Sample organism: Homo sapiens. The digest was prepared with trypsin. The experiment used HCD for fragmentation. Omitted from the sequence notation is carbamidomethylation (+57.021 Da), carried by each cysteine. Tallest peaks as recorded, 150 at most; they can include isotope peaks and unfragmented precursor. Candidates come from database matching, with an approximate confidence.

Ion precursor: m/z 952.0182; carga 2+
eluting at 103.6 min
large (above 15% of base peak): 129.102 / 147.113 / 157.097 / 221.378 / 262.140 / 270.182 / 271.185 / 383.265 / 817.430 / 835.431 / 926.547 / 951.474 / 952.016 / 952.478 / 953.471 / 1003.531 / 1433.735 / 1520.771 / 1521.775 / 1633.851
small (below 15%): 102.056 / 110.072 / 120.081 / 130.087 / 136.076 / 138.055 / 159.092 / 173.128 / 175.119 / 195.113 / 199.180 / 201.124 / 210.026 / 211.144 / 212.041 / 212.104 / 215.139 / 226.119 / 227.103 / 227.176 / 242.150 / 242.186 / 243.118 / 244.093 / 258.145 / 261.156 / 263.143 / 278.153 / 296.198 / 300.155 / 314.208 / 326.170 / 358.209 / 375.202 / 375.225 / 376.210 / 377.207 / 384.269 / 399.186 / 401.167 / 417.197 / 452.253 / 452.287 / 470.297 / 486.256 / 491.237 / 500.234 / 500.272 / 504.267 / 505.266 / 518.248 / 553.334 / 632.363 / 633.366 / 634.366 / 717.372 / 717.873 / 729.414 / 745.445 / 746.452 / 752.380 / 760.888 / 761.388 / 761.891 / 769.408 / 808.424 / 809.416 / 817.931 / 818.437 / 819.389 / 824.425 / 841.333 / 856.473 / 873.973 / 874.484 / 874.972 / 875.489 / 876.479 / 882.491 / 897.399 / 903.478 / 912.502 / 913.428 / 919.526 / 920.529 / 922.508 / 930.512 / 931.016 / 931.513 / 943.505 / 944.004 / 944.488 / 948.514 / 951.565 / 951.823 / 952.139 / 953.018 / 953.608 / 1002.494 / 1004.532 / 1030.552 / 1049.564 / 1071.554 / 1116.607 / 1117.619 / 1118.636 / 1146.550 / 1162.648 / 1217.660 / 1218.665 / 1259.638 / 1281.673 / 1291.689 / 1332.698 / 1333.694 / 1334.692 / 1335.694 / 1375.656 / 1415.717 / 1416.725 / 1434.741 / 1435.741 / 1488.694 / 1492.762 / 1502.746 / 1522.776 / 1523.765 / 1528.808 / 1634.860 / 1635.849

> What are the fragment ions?
147.11: y(1) | 262.14: y(2) | 375.23: y(3) | 504.27: y(4) | 632.36: y(5) | 745.45: y(6) | 1003.53: y(8) | 1116.61: y(9) | 1217.66: y(10) | 1332.70: y(11) | 1433.74: y(12) | 717.37: y(12)^2 | 1520.77: y(13) | 760.89: y(13)^2 | 1633.85: y(14) | 817.43: y(14)^2 | 873.97: y(15)^2 | 157.10: b(1) | 270.18: b(2) | 383.27: b(3) | 470.30: b(4) | 1528.81: b(13) | 130.09: y(1)-NH3 | 486.26: y(4)-H2O | 856.47: y(7)-H2O | 1415.72: y(12)-H2O | 1502.75: y(13)-H2O | 752.38: y(13)-NH3^2 | 808.42: y(14)-H2O^2 | 452.29: b(4)-H2O | 553.33: b(5)-H2O | 769.41: b(7)-H2O | 882.49: b(8)-H2O | 129.10: a(1) | 242.19: a(2) | 943.51: precursor-NH3^2 | 952.02: precursor^2 | 173.13: int. LS-CO | 199.18: int. IL-CO | 201.12: int. LS | 215.14: int. TL | 227.18: int. IL | 258.15: int. KE | 296.20: int. ILS-H2O | 314.21: int. ILS | 417.20: int. LSTD | 500.27: int. EELK | 102.06: imm E | 263.14: y(2) iso1 | 271.19: b(2) iso1 | 384.27: b(3) iso1 | 505.27: y(4) iso1 | 633.37: y(5) iso1 | 717.87: y(12)^2 iso1 | 746.45: y(6) iso1 | 761.39: y(13)^2 iso1 | 761.89: y(13)^2 iso2 | 817.93: y(14)^2 iso1 | 818.44: y(14)^2 iso2 | 1004.53: y(8) iso1 | 1117.62: y(9) iso1 | 1218.67: y(10) iso1 | 1333.69: y(11) iso1 | 1334.69: y(11) iso2 | 1335.69: y(11) iso3 | 1416.73: y(12)-H2O iso1 | 1434.74: y(12) iso1 | 1435.74: y(12) iso2 | 1521.78: y(13) iso1 | 1522.78: y(13) iso2 | 1634.86: y(14) iso1

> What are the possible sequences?
[Carbamyl]-LILSTDTLEELKEIDK
Posterior probability: 99%

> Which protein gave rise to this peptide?
Ubiquinol-cytochrome c reductase complex assembly factor 2 (UQCC2, Q9BRT2), residues 90 to 105.